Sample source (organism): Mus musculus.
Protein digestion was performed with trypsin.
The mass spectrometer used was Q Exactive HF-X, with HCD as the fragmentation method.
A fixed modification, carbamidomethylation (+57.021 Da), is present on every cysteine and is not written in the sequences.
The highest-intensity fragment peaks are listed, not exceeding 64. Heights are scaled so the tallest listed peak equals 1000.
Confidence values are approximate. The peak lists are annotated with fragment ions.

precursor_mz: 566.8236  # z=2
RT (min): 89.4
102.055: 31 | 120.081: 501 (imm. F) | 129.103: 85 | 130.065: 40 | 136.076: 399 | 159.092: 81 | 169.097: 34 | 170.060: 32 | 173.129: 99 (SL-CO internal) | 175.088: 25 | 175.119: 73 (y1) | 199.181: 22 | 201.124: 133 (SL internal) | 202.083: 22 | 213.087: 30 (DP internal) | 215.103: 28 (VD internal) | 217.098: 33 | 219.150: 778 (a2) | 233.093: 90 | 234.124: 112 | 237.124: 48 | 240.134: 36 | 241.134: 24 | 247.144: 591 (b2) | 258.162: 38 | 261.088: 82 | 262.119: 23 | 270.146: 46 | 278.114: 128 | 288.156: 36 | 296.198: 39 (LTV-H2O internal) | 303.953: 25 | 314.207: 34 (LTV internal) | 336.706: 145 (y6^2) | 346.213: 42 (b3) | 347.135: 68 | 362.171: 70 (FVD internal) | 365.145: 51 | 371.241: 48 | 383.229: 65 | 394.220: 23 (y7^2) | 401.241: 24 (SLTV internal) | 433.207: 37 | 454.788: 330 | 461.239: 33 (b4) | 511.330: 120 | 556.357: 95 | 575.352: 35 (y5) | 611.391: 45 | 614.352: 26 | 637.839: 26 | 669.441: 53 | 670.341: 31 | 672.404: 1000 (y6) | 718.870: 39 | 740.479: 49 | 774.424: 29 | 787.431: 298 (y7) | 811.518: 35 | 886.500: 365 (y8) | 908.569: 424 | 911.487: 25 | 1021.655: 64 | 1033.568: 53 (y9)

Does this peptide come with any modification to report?
The answer is no.

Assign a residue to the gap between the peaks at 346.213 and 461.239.
Between the peaks lies a gap of 115.026, matching aspartate (D), for which the residue mass is 115.027.

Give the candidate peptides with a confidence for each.
VFVDPSLTVR (confidence 99%)

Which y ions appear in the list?
y1, y5, y6, y7, y8 and y9.

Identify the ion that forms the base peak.
m/z: 672.404 | Ion: y6 | Description: the last 6 residues (PSLTVR), charge 1+

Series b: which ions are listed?
b2, b3 and b4.

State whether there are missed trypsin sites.
No, none.